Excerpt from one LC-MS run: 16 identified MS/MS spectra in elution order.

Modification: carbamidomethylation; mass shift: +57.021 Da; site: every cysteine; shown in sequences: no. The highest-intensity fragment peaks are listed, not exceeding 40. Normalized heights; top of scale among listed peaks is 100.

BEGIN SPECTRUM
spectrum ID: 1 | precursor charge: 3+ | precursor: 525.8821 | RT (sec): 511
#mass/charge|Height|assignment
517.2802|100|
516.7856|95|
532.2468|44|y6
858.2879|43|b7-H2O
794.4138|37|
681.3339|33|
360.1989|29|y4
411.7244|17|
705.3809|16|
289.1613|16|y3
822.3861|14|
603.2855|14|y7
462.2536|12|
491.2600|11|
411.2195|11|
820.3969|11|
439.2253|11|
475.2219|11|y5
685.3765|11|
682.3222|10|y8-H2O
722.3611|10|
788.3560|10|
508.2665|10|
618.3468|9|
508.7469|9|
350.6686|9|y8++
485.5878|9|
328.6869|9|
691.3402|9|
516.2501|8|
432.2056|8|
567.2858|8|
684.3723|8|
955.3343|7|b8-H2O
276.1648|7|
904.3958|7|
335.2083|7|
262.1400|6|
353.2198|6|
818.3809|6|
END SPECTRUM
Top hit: EDDYHTDPAGDAGGR - highly likely

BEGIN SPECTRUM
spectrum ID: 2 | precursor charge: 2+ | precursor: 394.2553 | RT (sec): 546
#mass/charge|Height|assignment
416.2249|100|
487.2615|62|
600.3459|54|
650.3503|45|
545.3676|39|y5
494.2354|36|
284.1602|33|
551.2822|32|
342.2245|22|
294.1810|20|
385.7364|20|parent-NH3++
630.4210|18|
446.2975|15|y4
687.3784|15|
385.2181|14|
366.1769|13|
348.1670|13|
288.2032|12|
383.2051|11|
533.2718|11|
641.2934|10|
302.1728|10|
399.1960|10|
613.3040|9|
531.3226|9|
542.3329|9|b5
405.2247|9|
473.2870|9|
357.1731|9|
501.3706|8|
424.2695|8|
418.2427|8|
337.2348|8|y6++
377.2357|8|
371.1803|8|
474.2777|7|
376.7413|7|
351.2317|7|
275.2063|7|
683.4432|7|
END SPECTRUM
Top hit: NKVTVVK - highly likely
Further peaks fit a co-eluting peptide: TSLAPGSR [z=2] - 302.17: b3 | 416.22: y4 | 487.26: y5 | 600.35: y6 | 687.38: y7

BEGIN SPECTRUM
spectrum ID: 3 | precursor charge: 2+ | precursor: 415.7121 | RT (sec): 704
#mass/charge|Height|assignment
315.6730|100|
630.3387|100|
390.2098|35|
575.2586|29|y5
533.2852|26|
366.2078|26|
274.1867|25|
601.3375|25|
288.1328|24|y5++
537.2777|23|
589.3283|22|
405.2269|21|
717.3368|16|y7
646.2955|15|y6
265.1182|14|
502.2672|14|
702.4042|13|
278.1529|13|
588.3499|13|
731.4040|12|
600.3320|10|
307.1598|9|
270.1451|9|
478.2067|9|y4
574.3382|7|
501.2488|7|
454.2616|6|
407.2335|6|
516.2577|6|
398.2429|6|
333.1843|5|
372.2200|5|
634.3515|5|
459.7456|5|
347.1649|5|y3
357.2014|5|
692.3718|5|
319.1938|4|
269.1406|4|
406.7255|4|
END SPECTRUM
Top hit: LAAPMDGR - highly likely

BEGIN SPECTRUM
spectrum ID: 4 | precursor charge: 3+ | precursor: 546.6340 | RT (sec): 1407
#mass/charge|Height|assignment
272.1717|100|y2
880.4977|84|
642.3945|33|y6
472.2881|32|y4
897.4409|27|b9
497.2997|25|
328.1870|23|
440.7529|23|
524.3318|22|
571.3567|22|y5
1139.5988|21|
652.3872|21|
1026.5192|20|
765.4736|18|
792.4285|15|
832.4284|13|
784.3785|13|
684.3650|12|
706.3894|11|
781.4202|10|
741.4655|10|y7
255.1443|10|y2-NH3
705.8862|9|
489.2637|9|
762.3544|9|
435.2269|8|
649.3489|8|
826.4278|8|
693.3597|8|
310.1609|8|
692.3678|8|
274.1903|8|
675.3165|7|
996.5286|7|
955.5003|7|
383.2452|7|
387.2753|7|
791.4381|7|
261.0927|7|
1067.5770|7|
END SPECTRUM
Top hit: ADGARPDTLVAVSLPR - highly likely

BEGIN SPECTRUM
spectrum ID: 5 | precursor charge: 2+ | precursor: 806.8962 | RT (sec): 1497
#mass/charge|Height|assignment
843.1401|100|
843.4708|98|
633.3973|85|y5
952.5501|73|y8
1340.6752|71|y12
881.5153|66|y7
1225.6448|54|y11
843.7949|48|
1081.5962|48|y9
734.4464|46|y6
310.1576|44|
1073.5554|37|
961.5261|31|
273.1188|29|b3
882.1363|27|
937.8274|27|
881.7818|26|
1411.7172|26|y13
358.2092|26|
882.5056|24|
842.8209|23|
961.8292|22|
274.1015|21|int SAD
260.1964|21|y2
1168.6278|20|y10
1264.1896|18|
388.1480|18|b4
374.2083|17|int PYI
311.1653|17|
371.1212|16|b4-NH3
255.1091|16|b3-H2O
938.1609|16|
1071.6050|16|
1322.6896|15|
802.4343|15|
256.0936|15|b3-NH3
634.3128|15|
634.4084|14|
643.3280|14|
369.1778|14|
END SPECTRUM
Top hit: NSADGSEAFTPYIIK - almost certain

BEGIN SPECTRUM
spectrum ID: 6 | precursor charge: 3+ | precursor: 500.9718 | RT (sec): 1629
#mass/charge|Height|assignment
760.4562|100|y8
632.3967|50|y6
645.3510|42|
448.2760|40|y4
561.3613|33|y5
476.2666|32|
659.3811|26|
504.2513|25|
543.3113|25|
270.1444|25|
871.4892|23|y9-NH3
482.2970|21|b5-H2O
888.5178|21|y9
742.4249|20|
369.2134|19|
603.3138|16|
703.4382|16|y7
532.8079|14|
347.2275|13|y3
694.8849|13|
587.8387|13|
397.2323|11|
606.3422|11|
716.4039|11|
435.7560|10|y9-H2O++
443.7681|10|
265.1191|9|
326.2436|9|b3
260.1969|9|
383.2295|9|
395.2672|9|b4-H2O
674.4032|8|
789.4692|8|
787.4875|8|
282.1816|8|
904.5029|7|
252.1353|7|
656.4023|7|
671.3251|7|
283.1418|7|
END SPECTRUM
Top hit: VLLSSLQGAAITTVK - almost certain

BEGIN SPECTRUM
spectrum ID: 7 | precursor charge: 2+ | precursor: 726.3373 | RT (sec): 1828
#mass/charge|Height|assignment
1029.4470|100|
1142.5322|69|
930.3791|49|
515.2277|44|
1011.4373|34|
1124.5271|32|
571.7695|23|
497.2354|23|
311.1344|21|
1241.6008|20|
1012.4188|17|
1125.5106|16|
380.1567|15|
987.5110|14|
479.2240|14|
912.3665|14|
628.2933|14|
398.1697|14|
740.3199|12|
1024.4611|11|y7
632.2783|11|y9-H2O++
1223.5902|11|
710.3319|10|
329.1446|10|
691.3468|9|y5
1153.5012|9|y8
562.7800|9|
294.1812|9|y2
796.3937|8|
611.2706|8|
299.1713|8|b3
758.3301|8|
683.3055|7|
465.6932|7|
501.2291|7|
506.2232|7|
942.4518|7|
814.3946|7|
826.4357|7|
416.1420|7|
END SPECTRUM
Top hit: GIQEWM[Oxidation]SFYFK - highly likely

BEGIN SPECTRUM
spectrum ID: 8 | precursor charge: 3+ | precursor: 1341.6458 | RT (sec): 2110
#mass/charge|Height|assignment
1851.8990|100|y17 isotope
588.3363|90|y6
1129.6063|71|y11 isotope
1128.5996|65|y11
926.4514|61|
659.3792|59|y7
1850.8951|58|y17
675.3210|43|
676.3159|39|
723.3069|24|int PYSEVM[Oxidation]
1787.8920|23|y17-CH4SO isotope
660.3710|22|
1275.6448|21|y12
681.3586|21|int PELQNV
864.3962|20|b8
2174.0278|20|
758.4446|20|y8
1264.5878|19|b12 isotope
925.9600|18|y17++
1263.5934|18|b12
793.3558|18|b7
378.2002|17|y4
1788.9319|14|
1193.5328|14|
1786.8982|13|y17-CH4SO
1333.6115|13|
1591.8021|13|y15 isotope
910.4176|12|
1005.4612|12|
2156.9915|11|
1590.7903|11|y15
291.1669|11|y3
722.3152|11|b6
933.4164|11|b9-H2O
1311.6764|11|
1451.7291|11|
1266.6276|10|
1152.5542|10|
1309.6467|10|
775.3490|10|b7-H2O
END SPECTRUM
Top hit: YEWTAAAASAQLDNPELQNVPYSEVM[Oxidation]PSWVAPLSSGK - highly likely

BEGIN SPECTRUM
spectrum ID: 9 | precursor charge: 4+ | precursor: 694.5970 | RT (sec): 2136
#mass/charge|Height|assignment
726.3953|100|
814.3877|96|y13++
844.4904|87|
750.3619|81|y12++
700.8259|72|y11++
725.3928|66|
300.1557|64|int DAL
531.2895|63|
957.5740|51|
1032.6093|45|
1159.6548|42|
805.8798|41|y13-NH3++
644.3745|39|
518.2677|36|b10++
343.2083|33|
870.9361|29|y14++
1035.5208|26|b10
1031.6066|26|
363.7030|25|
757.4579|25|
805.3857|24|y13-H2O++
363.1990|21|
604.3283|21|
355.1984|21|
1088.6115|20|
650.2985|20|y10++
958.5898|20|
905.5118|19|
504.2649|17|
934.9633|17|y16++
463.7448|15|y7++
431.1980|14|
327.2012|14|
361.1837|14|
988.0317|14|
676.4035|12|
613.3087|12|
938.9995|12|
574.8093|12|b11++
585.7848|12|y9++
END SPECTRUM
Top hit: NLHKDALDGAIQVTEEDAFEFTRR - highly likely

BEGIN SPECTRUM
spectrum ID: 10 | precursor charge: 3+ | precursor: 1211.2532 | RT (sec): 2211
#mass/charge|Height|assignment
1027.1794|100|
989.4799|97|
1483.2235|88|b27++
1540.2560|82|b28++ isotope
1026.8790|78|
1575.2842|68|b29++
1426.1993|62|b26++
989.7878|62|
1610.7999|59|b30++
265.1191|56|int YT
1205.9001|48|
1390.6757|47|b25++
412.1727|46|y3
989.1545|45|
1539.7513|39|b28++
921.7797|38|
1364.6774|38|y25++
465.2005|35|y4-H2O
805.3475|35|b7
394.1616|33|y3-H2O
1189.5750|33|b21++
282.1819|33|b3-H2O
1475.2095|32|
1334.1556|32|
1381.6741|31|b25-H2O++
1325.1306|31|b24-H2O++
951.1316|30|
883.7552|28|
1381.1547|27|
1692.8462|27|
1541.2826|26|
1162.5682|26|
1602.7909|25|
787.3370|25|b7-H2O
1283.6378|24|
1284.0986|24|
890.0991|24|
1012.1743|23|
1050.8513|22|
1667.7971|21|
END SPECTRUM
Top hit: VTVTCEDVPEGIRQEDHIEGLTSTLANLAAYTE - highly likely

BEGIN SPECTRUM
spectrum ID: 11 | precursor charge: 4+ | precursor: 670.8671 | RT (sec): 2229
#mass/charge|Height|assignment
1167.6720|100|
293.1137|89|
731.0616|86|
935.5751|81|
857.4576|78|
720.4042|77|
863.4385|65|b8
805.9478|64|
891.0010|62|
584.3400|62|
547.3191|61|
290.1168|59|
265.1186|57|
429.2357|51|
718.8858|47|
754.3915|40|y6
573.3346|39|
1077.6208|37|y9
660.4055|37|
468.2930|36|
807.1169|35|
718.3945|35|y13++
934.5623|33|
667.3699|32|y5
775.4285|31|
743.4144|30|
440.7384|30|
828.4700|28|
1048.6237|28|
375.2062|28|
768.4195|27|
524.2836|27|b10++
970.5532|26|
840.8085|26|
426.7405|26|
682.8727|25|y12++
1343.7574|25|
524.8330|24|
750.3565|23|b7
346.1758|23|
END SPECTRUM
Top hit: RGQTYGSIIAVVATDAPLLSHQINR - highly likely
Further peaks fit a co-eluting peptide: YTVKPGPHFGLAAPLYLHFTSPIR [z=4] - 265.12: b2 | 573.33: y5 | 720.40: y6 | 743.41: b7 | 970.55: y8 | 1343.76: y11

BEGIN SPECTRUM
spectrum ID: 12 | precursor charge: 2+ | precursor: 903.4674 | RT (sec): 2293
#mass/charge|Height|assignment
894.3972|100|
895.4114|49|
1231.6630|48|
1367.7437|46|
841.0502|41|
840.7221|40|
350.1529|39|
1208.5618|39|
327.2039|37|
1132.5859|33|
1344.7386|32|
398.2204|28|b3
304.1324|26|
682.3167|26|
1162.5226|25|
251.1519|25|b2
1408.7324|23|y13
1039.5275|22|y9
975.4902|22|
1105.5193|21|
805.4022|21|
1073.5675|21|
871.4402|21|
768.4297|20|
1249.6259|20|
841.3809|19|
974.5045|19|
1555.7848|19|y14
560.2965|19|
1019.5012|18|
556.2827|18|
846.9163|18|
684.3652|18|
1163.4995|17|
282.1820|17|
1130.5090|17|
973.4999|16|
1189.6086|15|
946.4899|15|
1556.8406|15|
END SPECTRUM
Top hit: IHFVGNVMIDSLFASR - highly likely
Further peaks fit a co-eluting peptide: VGM[Oxidation]VPAGAAALIAAGHTVLIETNAGVGSGIPDSEYQR [z=4] - 304.13: b3 | 682.32: y5 | 894.40: y7 | 1208.56: y11

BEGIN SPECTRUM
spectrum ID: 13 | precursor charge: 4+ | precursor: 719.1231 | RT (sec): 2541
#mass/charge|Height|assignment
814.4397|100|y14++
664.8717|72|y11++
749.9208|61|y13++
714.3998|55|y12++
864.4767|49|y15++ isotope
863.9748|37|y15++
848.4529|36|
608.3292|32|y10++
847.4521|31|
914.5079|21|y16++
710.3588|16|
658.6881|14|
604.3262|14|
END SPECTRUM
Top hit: VKELCAEDTTVEAVLTALLEDNQRR - highly likely

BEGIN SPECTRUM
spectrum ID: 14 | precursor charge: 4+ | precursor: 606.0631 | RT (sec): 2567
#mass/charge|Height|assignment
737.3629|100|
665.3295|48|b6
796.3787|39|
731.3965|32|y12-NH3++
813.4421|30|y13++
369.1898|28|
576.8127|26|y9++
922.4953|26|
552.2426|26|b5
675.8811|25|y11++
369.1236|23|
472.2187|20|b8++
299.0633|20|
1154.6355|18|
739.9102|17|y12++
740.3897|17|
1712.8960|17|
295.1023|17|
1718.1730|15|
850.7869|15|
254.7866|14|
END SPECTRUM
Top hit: VAHDELMFQVVHQAQELWLK - highly likely

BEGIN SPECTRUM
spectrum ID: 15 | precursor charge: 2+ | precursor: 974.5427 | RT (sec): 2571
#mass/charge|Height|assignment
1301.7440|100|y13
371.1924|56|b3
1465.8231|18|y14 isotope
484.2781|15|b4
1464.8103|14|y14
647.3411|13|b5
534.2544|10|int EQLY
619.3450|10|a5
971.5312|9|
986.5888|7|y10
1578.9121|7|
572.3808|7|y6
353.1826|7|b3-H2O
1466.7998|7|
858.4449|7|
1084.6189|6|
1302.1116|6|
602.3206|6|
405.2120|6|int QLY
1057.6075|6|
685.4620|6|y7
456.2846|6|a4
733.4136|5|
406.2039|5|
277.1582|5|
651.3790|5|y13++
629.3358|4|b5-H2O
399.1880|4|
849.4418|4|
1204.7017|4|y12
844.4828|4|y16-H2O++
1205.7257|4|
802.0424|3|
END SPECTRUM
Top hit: LEQLYPFASDVLAGLIAK - highly likely

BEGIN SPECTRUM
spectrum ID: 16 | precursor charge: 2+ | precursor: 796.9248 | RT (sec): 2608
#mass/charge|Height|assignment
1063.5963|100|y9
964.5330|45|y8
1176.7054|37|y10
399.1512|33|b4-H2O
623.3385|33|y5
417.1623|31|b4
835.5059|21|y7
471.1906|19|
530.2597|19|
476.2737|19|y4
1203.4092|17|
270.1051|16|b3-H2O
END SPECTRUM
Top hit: ESAEIVELVFDTLK - highly likely

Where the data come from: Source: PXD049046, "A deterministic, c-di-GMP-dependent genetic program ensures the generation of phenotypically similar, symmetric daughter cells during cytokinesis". The analysed material came from Myxococcus xanthus. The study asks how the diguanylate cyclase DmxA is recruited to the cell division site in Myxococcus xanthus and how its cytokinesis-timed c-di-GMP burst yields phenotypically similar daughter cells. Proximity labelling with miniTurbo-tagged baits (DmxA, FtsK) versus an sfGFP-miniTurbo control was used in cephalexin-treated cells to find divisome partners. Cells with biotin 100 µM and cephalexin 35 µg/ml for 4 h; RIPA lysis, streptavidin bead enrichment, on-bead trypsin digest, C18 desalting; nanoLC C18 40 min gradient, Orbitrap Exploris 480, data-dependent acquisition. Sample details: material: cells; treatment: biotin 100 µM and cephalexin 35 µg/ml; time: 4 h; medium: 1% CTT liquid medium; extract: streptavidin enrichment of biotinylated proteins, on-bead tryptic digest. Enzymatic digestion was performed using trypsin. Instrument and fragmentation method: Orbitrap Exploris 480, HCD.